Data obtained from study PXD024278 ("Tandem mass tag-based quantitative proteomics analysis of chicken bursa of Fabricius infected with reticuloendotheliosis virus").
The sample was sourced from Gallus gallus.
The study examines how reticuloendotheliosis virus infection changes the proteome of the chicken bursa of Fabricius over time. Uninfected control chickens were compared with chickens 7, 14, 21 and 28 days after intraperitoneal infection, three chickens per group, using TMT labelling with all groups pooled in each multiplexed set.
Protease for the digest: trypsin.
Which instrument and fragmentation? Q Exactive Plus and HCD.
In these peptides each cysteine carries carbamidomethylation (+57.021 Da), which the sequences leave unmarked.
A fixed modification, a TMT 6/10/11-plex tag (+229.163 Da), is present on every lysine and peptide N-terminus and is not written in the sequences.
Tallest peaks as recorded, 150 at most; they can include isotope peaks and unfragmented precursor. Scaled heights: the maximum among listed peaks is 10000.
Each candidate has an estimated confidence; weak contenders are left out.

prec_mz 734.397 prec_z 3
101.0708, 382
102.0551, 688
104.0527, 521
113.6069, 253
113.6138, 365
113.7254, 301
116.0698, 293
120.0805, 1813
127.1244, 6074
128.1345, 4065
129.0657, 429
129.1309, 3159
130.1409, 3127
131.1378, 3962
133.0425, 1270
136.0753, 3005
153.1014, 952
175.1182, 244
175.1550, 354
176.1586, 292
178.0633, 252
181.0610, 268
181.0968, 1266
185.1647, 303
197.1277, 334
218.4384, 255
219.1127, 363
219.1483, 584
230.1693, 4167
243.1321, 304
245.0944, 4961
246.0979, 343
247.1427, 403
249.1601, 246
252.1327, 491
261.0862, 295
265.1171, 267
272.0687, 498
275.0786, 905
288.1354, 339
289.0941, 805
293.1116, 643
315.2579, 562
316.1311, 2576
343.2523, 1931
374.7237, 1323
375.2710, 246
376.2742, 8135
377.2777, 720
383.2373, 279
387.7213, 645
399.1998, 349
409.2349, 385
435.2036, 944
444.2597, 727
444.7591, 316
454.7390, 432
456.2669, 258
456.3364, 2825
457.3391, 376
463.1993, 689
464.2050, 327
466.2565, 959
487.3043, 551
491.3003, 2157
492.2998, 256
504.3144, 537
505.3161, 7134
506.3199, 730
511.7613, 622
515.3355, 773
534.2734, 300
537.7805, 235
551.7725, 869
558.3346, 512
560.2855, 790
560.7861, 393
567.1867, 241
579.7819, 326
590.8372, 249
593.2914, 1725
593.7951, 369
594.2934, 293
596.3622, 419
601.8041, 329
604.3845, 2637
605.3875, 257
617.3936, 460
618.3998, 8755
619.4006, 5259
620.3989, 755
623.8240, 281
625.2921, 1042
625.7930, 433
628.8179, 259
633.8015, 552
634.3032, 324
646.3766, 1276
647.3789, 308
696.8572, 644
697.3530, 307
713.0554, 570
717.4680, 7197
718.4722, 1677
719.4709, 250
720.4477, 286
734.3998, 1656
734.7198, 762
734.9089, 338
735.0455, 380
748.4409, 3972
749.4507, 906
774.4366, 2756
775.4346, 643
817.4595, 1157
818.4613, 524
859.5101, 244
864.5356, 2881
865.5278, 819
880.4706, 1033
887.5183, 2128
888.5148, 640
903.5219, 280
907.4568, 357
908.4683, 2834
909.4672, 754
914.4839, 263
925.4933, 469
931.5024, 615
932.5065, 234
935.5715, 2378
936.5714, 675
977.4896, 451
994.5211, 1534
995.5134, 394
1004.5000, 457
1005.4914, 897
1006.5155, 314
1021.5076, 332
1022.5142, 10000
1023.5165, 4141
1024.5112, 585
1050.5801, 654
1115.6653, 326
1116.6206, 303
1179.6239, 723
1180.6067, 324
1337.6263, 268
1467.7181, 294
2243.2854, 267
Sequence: LLYECNPM[+15.9949]AFVIEK
Chance of being right: 0.99
Modified residues: oxidation on M8 | Theoretical neutral mass: 2200.1678 Da | Intensity explained: 70% | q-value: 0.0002 | From protein: Fructose-1,6-bisphosphatase 1 (FBP1, A0A8V0Y0D1) | Protein positions: 279-292 | Species: Gallus gallus
Assigned peaks: 102.0551 [imm. E], 104.0527 [imm. M], 120.0805 [imm. F], 127.1244 [tag reporter], 128.1345 [tag reporter], 129.1309 [tag reporter], 130.1409 [tag reporter], 131.1378 [tag reporter], 133.0425 [imm. C(cam)], 136.0753 [imm. Y], 219.1127 [AF internal], 219.1483 [FV-28 internal], 230.1693 [tag ion], 243.1321 [IE internal], 245.0944 [PM[+15.9949] internal], 246.0979 [PM[+15.9949] internal isotope], 247.1427 [FV internal], 265.1171 [YE-28 internal], 275.0786 [CN internal], 293.1116 [YE internal], 315.2579 [a1], 316.1311 [PM[+15.9949]A internal], 343.2523 [b1], 376.2742 [y1], 377.2777 [y1 isotope], 456.3364 [b2], 457.3391 [b2 isotope], 463.1993 [PM[+15.9949]AF internal], 464.2050 [PM[+15.9949]AF internal isotope], 487.3043 [y2-18], 505.3161 [y2], 506.3199 [y2 isotope], 567.1867 [YECN internal], 618.3998 [y3], 619.4006 [y3 isotope], 620.3989 [y3 2nd isotope], 713.0554 [precursor-64^3+], 717.4680 [y4], 718.4722 [y4 isotope], 719.4709 [y4 2nd isotope], 720.4477 [a4], 748.4409 [b4], 749.4507 [b4 isotope], 864.5356 [y5], 880.4706 [a5], 908.4683 [b5], 909.4672 [b5 isotope], 935.5715 [y6], 936.5714 [y6 isotope], 994.5211 [a6], 1004.5000 [b6-18], 1005.4914 [b6-17], 1022.5142 [b6], 1023.5165 [b6 isotope], 1024.5112 [b6 2nd isotope], 1115.6653 [y8-64], 1337.6263 [b9]